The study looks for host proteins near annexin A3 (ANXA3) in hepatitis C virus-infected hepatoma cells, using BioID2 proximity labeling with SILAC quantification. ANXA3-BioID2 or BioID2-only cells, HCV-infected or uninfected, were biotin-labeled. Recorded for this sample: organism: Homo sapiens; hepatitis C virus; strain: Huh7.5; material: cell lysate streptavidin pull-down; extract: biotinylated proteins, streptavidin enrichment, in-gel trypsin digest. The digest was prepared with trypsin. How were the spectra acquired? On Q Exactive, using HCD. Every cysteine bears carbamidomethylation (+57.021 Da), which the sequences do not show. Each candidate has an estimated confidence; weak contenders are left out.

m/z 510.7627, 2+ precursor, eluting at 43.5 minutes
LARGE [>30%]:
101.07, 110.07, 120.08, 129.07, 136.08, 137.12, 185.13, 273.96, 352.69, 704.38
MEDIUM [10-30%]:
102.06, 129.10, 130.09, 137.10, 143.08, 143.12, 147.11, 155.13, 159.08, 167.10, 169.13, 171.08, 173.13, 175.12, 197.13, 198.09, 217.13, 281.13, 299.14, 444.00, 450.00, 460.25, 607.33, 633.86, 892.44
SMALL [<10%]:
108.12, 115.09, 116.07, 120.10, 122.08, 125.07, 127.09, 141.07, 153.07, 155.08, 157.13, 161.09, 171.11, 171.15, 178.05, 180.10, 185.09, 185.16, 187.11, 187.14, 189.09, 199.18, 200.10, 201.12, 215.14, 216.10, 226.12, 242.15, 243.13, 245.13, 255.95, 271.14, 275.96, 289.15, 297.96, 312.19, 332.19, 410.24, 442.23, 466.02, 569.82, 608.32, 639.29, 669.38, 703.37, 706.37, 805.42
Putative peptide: GASTPFQFR(+10) (confident, 99%)
Mods: a heavy SILAC label on R9
Formula: C40[13C]6H67N9[15N]4O13
Calculated monoisotopic mass: 1019.5064 Da
Backbone bonds with an ion: 7 of 8
From protein: Tax1-binding protein 1 (TAX1BP1, Q86VP1)
Location: 113-121
Neutral mass: 1019.511 Da
Order not shown by the fragments: G1-A2
Annotated peaks: 185.13 is y1, 332.19 is y2, 460.25 is y3, 607.33 is y4, 704.38 is y5, 352.69 is y5 2+, 805.42 is y6, 892.44 is y7, 129.07 is b2, 216.10 is b3, 198.09 is b3-H2O, 299.14 is b4-H2O, 101.07 is a2, 120.08 is imm F